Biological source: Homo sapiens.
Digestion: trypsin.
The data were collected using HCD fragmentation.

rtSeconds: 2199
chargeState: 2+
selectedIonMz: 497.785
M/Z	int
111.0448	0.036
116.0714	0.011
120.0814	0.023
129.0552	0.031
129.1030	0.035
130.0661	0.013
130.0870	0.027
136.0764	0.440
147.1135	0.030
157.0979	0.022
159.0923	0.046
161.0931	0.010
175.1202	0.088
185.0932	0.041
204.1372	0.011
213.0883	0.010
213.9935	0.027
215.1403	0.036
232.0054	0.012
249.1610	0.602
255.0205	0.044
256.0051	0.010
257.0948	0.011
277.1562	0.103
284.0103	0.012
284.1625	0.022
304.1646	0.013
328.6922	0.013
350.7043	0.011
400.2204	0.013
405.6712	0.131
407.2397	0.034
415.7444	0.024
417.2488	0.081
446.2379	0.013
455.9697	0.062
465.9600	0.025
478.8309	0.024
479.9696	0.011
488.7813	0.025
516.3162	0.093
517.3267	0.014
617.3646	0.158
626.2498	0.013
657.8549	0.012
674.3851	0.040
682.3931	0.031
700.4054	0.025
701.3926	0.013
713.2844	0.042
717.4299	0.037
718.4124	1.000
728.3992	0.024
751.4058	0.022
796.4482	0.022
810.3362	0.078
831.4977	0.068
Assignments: 718.4124 y6, 249.1610 a2, 136.0764 Y immonium, 617.3646 y5, 277.1562 b2, 516.3162 y4, 175.1202 y1, 417.2488 y3, 831.4977 y7, 215.1403 int(IT), 700.4054 y6-H2O, 488.7813 precursor-H2O++, 400.2204 y3-NH3, 701.3926 y6-NH3, 304.1646 y2, 350.7043 y6-H2O++
Interpretation: YITTVIQ(deam)R (0.99)
Modified residues: deamidation on Q7
Explained intensity: 70%
Backbone bonds with an ion: 7 of 7